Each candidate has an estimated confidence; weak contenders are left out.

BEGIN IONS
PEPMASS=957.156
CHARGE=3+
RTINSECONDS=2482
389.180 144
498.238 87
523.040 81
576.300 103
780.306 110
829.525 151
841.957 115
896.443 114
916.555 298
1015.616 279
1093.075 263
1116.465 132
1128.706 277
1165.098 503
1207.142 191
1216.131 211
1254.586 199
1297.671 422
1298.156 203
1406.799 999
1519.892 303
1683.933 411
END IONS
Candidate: YIYTGSNDSSVYIYDLVSGDKVAVLK
Conf.: highly likely
Elemental formula: C131H201N29O43 | Explained intensity: 57% | Bonds covered: 9 of 25 | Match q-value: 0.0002 | Order not fixed by the main ion series: Y1-T4, G5-S6, N7-V11, Y14-D15, G19-K26
Explained peaks: 829.525 = y8, 841.957 = y15++, 916.555 = y9, 1015.616 = y10, 1093.075 = y20++, 1128.706 = y11, 1165.098 = y22++, 1406.799 = y13, 1519.892 = y14

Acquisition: Material from Arabidopsis thaliana was analysed. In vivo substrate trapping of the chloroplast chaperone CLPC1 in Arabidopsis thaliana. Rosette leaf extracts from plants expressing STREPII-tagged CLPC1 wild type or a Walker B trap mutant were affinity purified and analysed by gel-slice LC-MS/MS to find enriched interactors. Sample details: material: rosette leaf, StrepTactin affinity eluate. The proteins were cleaved with trypsin. What were the spectra measured on? Q Exactive.